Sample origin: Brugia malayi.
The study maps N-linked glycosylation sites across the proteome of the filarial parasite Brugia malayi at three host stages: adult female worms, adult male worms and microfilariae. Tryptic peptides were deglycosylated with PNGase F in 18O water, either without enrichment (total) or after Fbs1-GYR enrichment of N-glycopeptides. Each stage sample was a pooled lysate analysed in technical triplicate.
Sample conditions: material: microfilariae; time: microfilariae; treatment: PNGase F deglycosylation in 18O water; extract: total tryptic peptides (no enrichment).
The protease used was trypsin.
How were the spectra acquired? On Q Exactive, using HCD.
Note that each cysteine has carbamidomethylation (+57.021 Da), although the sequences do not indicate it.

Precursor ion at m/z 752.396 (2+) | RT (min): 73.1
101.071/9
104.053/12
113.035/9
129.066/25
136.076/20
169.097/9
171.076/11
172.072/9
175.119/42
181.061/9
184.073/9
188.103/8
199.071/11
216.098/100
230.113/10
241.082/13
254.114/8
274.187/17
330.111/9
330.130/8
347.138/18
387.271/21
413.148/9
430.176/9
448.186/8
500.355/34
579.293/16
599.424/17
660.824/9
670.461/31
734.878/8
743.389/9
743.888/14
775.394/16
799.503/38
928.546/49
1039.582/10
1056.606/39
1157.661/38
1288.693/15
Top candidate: TNMTQEEAVLLVR
Estimated probability: 0.99
Mods: none; Elemental formula: C63H110N18O22S; Calculated mass: 1502.7763 Da; From protein: proteasome endopeptidase complex (Bma-pbs-2, A0A1P6BL19); Protein's organism: Brugia malayi; Order not fixed by the main ion series: T1-N2
Fragment assignments:
216.098: b2
928.546: y8
175.119: y1
1056.606: y9
799.503: y7
1157.661: y10
500.355: y4
670.461: y6
387.271: y3
347.138: b3
599.424: y5
274.187: y2
1288.693: y11
743.888: p-NH3++
104.053: imm(M)
199.071: b2-NH3
230.113: internal TQ
1039.582: y9-NH3
430.176: b4-H2O
101.071: imm(Q)
743.389: p-H2O++
330.111: b3-NH3
448.186: b4
188.103: a2
330.130: internal EEA